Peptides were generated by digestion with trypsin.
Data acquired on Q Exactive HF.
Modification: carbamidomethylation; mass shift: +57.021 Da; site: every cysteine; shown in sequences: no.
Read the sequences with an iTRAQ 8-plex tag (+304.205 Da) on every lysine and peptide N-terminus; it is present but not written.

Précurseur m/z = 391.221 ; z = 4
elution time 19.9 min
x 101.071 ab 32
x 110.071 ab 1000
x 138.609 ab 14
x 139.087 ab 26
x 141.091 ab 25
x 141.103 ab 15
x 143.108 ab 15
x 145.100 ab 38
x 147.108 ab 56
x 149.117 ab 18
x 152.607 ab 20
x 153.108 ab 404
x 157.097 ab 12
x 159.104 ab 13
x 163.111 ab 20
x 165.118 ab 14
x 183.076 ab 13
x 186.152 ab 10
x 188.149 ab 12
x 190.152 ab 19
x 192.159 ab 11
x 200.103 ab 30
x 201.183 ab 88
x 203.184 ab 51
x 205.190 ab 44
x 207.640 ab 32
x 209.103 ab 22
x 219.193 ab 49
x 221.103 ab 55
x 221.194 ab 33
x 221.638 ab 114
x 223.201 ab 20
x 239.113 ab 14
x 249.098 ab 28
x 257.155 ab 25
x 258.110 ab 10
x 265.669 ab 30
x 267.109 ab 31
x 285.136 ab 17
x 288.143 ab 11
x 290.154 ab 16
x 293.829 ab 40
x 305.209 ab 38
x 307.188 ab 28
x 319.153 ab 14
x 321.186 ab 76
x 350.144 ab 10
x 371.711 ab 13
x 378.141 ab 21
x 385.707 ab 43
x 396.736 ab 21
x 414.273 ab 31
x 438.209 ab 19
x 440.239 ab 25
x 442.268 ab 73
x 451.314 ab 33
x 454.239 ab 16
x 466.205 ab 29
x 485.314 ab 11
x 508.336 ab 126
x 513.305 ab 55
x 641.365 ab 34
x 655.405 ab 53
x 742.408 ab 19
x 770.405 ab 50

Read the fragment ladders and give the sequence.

In neutral form, the 4+ precursor at m/z 391.221 has a mass of 1560.855 Da.

For the y series, read from the C-terminus and start from water plus a proton (19.018):
y1 451.314: +432.296 = K(+304.21)
y2 508.336: +57.022 = G
y3 655.405: +147.069 = F
Gap from the last y ion to MH+: 906.46 = a gap (residues unknown)

We read the b series from the N-terminus, starting from a proton (1.007):
b1 442.268: +441.261 = H with the terminal +304.21
b2 513.305: +71.037 = A
b3 641.365: +128.060 = Q
b4 770.405: +129.040 = E

Between the cleavages of b 770.405 and y 655.405, by the precursor mass: 137.06 = H

The spectrum is assigned to HAQEHFGK, calculated mass 1560.862 Da.

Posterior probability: 99%
Interpreted peaks: 451.314 [y(1) +K], 508.336 [y(2) +G], 655.405 [y(3) +F], 396.736 [y(4) 2+ +H], 442.268 [b(1) +H], 221.638 [b(1) 2+], 513.305 [b(2) +A], 257.155 [b(2) 2+], 641.365 [b(3) +Q], 321.186 [b(3) 2+], 770.405 [b(4) +E], 385.707 [b(4) 2+], 454.239 [b(5) 2+ +H], 414.273 [a(1)], 485.314 [a(2)], 742.408 [a(4)], 200.103 [AQ internal], 239.113 [EH-CO internal], 249.098 [EH-H2O internal], 267.109 [EH internal], 466.205 [AQEH internal], 101.071 [immonium Q], 110.071 [immonium H], 305.209 [tag ion]